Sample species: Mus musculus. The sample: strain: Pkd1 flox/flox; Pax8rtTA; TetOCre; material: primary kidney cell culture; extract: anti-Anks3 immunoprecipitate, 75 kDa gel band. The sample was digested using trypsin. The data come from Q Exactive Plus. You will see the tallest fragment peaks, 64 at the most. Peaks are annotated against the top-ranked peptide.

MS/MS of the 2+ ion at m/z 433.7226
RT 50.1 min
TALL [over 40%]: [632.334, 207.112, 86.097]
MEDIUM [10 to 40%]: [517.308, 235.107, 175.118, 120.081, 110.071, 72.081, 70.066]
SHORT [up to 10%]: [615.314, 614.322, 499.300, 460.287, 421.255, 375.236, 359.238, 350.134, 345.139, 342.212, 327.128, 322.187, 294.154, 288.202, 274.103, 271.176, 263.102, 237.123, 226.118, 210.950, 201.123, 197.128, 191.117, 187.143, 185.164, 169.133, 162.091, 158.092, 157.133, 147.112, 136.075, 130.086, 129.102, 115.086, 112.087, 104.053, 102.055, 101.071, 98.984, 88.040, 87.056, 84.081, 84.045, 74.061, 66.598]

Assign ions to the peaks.
175.118: y1 +R
288.202: y2 +L
359.238: y3 +A
460.287: y4 +T
517.308: y5 +G
632.334: y6 +D
235.107: b2 +SF
350.134: b3 +D
158.092: y1-NH3
271.176: y2-NH3
342.212: y3-NH3
499.300: y5-H2O
614.322: y6-H2O
615.314: y6-NH3
207.112: a2
263.102: internal FD
274.103: internal DGT
345.139: internal DGTA
74.061: imm T
86.097: imm L/I
88.040: imm D
112.087: imm R-NH3
120.081: imm F

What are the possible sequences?
SFDGTALR (0.99)